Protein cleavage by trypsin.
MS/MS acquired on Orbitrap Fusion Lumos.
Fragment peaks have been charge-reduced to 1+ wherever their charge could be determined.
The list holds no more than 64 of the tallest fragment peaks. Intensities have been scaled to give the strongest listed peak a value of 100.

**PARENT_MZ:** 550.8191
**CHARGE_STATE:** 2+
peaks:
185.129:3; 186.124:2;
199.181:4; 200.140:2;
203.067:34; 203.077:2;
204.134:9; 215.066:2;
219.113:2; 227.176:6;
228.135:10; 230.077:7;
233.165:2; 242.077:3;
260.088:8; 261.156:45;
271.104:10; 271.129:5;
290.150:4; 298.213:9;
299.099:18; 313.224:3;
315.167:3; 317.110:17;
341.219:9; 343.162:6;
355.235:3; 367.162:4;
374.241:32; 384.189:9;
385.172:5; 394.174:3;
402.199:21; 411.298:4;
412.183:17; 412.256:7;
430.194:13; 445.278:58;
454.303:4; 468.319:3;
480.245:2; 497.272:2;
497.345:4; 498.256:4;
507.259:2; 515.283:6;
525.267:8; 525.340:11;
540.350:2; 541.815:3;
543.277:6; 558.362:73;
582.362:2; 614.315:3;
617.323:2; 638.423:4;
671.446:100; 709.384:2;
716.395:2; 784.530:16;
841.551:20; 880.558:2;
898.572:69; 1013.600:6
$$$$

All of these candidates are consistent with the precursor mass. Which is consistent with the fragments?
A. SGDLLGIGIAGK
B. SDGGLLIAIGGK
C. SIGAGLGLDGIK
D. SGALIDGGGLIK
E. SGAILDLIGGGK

B, that is, SDGGLLIAIGGK.

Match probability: 99%
Annotation:
* 185.13 = IA internal
* 186.12 = y_2-H2O
* 199.18 = LL-CO internal
* 203.07 = b_2
* 204.13 = y_2
* 227.18 = LL internal
* 228.14 = GGL internal
* 230.08 = DGG internal
* 242.08 = b_3-H2O
* 260.09 = b_3
* 261.16 = y_3
* 298.21 = LIA internal
* 299.10 = b_4-H2O
* 317.11 = b_4
* 341.22 = GGLL internal
* 343.16 = DGGL internal
* 355.24 = IAIG internal
* 374.24 = y_4
* 402.20 = a_5
* 411.30 = LLIA internal
* 412.18 = b_5-H2O
* 430.19 = b_5
* 445.28 = y_5
* 515.28 = a_6
* 525.27 = b_6-H2O
* 541.82 = precursor-H2O²⁺
* 543.28 = b_6
* 558.36 = y_6
* 671.45 = y_7
* 709.38 = b_8-H2O
* 784.53 = y_8
* 841.55 = y_9
* 898.57 = y_10
* 1013.60 = y_11